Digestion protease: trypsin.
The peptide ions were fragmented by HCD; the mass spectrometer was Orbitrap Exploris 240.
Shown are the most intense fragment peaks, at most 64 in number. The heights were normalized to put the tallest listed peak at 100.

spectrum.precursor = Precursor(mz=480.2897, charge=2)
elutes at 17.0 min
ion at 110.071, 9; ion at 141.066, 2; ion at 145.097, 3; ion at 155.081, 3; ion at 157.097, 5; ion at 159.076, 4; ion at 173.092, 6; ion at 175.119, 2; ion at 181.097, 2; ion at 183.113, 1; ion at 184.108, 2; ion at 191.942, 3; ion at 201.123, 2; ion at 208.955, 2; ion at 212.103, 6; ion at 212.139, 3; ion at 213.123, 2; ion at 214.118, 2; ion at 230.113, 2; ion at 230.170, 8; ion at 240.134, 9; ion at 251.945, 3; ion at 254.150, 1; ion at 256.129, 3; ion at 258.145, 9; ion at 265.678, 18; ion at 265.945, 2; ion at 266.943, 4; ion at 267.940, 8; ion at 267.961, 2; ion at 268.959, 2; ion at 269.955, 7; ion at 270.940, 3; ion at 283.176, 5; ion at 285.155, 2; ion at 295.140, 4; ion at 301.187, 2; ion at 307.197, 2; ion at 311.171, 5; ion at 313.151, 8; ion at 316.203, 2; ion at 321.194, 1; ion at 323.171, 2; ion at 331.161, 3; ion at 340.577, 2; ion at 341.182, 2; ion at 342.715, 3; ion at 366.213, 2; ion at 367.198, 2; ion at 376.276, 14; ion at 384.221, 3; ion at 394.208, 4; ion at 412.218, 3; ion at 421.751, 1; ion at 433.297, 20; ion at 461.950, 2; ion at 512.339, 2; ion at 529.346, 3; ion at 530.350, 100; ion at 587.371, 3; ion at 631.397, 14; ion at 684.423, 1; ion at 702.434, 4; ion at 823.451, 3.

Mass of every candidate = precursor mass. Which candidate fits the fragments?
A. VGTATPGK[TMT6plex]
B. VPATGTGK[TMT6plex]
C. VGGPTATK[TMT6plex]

Answer A: VGTATPGK[TMT6plex].

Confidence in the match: 0.99
Fragment annotation: 376.276 = y1, 433.297 = y2, 530.350 = y3, 631.397 = y4, 316.203 = y4²⁺, 702.434 = y5, 157.097 = b2, 258.145 = b3, 512.339 = y3-H2O, 307.197 = y4-H2O²⁺, 684.423 = y5-H2O, 342.715 = y5-H2O²⁺, 421.751 = y7-H2O²⁺, 240.134 = b3-H2O, 311.171 = b4-H2O, 412.218 = b5-H2O, 141.066 = int GT-H2O, 145.097 = int TA-CO, 155.081 = int PG, 159.076 = int GT, 173.092 = int TA, 212.103 = int GTA-H2O, 230.113 = int GTA, 256.129 = int TPG, 331.161 = int GTAT, 230.170 = tag ion